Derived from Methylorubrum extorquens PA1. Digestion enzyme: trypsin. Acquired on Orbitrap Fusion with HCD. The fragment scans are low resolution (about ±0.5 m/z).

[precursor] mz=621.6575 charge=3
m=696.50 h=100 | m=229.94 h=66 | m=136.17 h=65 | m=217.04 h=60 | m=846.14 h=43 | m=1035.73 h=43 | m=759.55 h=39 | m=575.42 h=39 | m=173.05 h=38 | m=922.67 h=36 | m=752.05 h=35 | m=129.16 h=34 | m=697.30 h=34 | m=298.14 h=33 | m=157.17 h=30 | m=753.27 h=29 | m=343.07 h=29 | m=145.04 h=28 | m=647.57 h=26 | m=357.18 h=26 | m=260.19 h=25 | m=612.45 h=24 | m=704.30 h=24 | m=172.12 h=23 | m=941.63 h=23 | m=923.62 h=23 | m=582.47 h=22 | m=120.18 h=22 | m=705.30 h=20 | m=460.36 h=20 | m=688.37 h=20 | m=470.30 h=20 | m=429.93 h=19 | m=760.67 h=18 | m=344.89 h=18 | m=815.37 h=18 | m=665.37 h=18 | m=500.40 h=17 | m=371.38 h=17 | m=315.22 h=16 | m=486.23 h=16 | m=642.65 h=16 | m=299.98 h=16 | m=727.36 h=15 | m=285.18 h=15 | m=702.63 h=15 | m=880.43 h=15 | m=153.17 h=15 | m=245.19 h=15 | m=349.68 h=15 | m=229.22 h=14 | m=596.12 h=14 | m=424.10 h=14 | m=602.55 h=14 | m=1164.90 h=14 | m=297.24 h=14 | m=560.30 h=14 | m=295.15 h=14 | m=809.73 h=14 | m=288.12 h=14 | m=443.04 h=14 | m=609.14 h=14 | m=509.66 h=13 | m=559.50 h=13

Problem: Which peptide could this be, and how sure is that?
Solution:
1. [Carbamyl]-EGLEPMKLYAIDEAIK 90%

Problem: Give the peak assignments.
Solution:
- 129.16: y1-H2O
- 136.17: Y immonium
- 145.04: a1
- 173.05: b1
- 229.94: b2
- 260.19: y2
- 315.22: a3
- 343.07: b3
- 344.89: y6^2+
- 460.36: y4
- 575.42: y5
- 582.47: y10^2+
- 688.37: y6
- 696.50: y12^2+
- 702.63: b12^2+
- 759.55: y7
- 760.67: y7 M+1
- 846.14: y15^2+
- 922.67: y8
- 923.62: y8 M+1
- 941.63: b8
- 1035.73: y9

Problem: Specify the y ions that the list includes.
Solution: y2, y4, y5, y6, y7, y8, y9, y10, y12 and y15.

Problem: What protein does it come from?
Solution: Large ribosomal subunit protein uL1 (rplA, A9W8M1), residues 13 to 28.